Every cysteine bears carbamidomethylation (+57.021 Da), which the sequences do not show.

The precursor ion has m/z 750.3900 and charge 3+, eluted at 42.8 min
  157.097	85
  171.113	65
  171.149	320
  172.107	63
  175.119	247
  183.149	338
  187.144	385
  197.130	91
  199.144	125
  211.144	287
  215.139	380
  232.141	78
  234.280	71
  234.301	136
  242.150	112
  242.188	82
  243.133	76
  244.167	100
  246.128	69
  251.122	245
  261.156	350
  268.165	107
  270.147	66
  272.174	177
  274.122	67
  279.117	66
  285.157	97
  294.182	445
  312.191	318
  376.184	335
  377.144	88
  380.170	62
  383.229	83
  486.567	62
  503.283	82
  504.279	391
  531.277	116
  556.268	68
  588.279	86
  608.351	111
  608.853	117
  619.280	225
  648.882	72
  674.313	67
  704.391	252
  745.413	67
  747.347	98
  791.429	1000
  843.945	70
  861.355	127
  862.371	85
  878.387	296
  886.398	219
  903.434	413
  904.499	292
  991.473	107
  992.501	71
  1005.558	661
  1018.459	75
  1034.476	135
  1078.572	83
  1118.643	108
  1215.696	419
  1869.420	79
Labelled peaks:
y3 +GGK: 261.156
y4 +D: 376.184
y5 +K: 504.279
y7 +SL: 704.391
y8 +S: 791.429
y10 +TI: 1005.558
y10^2+: 503.283
y11 +L: 1118.643
y12 +P: 1215.696
y12^2+: 608.351
b1 +[Carbamyl]-L: 157.097
b2 +Q: 285.157
b8: 903.434
b9 +M: 1034.476
b8-NH3: 886.398
int. PL-CO: 183.149
int. LT-CO: 187.144
int. LT-H2O: 197.130
int. PL: 211.144
int. LT: 215.139
int. LK: 242.188
int. PLT-H2O: 294.182
int. PLT: 312.191
int. DFN: 377.144
y12^2+ iso1: 608.853
Proposed peptides:
  [Carbamyl]-LQGGKDFNMPLTISSLKDGGK | high
Chemical formula: C97H161N27O32S
Calculated monoisotopic mass: 2248.1522 Da
Mass error: -1.8 ppm
Bond coverage: 11 of 20
From protein: PDZ and LIM domain protein 5 (PDLIM5, Q96HC4)
Neutral mass: 2248.148 Da
Order not shown by the fragments: G3-N8, T12-I13, S15-L16, G19-K21

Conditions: The sample is from Homo sapiens. Proteolytic enzyme: trypsin. Dissociation method: HCD.